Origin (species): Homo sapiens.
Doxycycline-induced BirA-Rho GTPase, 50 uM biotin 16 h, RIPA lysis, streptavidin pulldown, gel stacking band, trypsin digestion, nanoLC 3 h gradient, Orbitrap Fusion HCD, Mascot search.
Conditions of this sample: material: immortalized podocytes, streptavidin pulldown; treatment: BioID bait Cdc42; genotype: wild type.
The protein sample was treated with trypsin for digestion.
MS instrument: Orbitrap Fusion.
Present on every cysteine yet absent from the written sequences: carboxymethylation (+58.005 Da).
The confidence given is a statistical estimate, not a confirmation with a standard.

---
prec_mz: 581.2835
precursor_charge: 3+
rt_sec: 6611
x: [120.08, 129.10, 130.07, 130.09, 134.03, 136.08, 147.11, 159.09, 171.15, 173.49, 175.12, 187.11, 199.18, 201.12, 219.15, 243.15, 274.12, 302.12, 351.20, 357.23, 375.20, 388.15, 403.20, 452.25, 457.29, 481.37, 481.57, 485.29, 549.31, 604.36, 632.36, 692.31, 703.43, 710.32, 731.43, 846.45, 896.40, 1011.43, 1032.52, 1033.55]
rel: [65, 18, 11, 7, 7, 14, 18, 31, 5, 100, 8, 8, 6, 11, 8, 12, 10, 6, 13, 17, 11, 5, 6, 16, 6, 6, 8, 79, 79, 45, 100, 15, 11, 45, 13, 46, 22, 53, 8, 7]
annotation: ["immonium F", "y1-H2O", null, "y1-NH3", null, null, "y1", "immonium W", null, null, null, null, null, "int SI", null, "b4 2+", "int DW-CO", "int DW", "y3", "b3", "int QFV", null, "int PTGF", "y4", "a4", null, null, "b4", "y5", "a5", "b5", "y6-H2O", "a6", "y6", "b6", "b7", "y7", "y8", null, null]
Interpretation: RSIQFVDWCPTGFK
Conf.: 99%
Close rivals: none
Modifications: only the fixed ones
Elemental formula: C80H116N20O22S
Calculated mass: 1740.8294 Da
Precursor mass error: -0.4 ppm
Bonds covered: 10 of 13
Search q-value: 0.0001
Observed mass: 1740.829 Da